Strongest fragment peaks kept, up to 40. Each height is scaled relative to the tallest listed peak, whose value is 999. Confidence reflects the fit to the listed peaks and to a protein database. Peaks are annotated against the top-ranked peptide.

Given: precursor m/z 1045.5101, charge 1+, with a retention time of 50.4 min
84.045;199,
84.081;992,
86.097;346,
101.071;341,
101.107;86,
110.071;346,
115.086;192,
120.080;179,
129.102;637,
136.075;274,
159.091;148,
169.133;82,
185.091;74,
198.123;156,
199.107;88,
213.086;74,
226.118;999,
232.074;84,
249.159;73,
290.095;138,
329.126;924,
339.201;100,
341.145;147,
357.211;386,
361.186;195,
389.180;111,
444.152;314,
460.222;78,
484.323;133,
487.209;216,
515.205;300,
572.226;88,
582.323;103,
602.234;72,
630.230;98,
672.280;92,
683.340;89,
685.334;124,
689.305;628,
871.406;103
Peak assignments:
84.045 → immonium Q-NH3
84.081 → immonium K-NH3
86.097 → immonium L/I
101.071 → immonium Q
101.107 → a1
159.091 → immonium W
329.126 → int PQC
341.145 → int DPQ
357.211 → b3
361.186 → y3
444.152 → int DPQC
515.205 → int PQCW
572.226 → int PQCWG
582.323 → b5
672.280 → y6-NH3
685.334 → b6
689.305 → y6
871.406 → b7
Shortlist:
#1 KLDPQCWGV (0.99)
Theoretical neutral mass: 1044.5063 Da; Error: -3.3 ppm; Intensity explained: 56%; Cleavages seen: 4 of 8; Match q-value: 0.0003; Source protein: Serine hydroxymethyltransferase, cytosolic (SHMT1, P34896); Organism: Homo sapiens; Residues the ladder does not order: K1-D3, P4-Q5, G8-V9

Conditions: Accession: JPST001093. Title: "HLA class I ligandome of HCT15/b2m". Organism: Homo sapiens. Was there a digestion step? No, the peptides were measured without protease treatment. The peptides were measured on Q Exactive.